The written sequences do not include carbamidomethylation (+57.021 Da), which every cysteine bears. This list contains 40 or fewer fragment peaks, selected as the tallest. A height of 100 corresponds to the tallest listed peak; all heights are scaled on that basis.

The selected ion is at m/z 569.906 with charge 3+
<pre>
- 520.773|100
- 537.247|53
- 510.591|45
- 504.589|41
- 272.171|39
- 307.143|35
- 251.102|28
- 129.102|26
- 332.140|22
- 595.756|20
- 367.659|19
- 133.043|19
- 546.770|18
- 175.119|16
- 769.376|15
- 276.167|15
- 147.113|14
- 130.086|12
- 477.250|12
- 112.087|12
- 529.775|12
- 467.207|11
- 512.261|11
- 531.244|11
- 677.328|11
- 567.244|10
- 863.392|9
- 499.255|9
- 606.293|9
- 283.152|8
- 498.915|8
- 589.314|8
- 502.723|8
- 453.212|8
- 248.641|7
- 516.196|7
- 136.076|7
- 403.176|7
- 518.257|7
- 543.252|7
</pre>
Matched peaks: y1 +K at 147.113, y2 +C at 307.143, y4 +GL at 477.250, y5 +E at 606.293, y6 +A at 677.328, b9^2+ at 516.196, y1-18 at 129.102, y1-17 at 130.086, b5-98^2+ at 248.641, b6-98^2+ at 332.140, b7-98^2+ at 367.659, b8-98^2+ at 403.176, b9-98^2+ at 467.207, b10-98^2+ at 502.723, b11-98^2+ at 567.244, b12-98^2+ at 595.756, p-98^3+ at 537.247, imm(R-17) at 112.087, imm(C(cam)) at 133.043
Potential peptides:
1. RGRS[Phospho]GS[Phospho]AAQAEGLCK: near certain
Intensity explained: 43%; Backbone bonds with an ion: 5 of 14; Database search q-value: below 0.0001; Source protein: Dol-P-Man:Man(5)GlcNAc(2)-PP-Dol alpha-1,3-mannosyltransferase (ALG3, Q92685); Protein positions: 8-22; Organism: Homo sapiens; Precursor neutral mass: 1706.696 Da; Stretches of unproven order: R1-Q9, G12-L13

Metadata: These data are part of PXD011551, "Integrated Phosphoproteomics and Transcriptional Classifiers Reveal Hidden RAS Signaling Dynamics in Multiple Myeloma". The material is from Homo sapiens. Protease: trypsin. Instrument and fragmentation method: Q Exactive Plus, HCD.